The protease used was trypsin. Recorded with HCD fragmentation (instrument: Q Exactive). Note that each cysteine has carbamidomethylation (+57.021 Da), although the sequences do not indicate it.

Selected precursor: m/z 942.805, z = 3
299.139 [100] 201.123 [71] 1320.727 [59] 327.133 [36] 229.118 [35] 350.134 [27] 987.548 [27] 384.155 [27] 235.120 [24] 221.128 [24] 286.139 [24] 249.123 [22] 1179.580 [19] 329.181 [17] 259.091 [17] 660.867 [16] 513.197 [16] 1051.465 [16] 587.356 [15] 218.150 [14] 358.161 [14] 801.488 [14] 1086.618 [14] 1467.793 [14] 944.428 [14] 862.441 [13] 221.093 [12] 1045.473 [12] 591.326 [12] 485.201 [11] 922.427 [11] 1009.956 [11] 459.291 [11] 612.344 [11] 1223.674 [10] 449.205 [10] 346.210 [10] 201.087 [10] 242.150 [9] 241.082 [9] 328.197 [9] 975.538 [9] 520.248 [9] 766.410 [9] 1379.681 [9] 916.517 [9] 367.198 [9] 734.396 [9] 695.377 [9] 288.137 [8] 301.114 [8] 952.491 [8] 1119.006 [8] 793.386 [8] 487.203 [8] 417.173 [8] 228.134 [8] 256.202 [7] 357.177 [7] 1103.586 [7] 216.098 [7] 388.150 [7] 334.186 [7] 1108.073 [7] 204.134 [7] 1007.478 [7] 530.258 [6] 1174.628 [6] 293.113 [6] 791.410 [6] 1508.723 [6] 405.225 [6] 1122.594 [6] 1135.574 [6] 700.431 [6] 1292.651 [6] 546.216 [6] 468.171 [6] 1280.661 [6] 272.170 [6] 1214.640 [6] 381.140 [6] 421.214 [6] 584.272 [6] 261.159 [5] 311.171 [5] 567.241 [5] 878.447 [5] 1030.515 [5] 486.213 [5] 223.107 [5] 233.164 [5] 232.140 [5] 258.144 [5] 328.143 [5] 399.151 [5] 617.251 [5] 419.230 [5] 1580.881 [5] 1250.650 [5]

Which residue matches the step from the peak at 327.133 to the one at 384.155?
The difference is 57.022, which corresponds to glycine (G), residue mass 57.021.

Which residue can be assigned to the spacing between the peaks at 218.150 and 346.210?
They sit 128.060 apart, and that matches glutamine (Q) (residue mass 128.059).

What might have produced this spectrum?
YYGEVAEEGTFLFPHVADTLGALQAK 99%

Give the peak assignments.
y2 218.15; y3 346.21; y4 459.29; y6 587.36; y7 700.43; y8 801.49; y9 916.52; y10 987.55; y11 1086.62; y12 1223.67; y12++ 612.34; y13 1320.73; y13++ 660.87; y14 1467.79; y14++ 734.40; y15 1580.88; y21++ 1108.07; y24++ 1250.65; b2 327.13; b3 384.16; b4 513.20; y2-NH3 201.12; y3-H2O 328.20; y3-NH3 329.18; a2 299.14; a4 485.20; int(AE) 201.09; int(YG) 221.09; int(TF-CO) 221.13; int(EV) 229.12; int(FL-CO) 233.16; int(PH) 235.12; int(EE-H2O) 241.08; int(LQ) 242.15; int(TF) 249.12; int(EE) 259.09; int(FL) 261.16; int(GEV) 286.14; int(PHV) 334.19; int(YGE) 350.13; int(GEVA) 357.18; int(PHVA) 405.23; int(GTFL) 419.23; int(YGEV) 449.21; int(PHVAD) 520.25

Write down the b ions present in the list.
b2, b3 and b4.

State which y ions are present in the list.
y2, y3, y4, y6, y7, y8, y9, y10, y11, y12, y13, y14, y15, y21 and y24.

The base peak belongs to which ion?
Ion a2 is the peak at m/z 299.139: the first 2 residues (YY), charge 1+, minus CO.